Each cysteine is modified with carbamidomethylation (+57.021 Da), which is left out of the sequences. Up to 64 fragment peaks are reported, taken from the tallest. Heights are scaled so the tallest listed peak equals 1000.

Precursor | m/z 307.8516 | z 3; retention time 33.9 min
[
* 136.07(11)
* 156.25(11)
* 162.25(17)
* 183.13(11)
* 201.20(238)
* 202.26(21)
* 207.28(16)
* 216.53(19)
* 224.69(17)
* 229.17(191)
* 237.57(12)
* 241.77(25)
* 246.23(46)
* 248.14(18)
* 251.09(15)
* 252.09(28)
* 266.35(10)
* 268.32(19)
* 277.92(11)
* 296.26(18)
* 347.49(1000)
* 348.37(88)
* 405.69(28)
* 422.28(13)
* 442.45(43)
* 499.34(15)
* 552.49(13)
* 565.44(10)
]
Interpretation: DILLTHIP
How sure: 0.75
Runners-up: none
Identified fragments: a2 (201.20), y2 or b2 (229.17), y6^2+ or b6^2+ (347.49)

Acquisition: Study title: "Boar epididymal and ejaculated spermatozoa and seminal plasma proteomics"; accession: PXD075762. Sample from Sus scrofa domesticus. Experimental condition: strain: Pietrain; material: epididymal spermatozoa; health: mature fertile; fraction: gel band 20; extract: SDS extraction, SDS-PAGE in-gel tryptic digest. Protease used: trypsin. Recorded with CID fragmentation (instrument: LTQ Orbitrap Velos). Expect fragment mass errors of up to 0.5 m/z.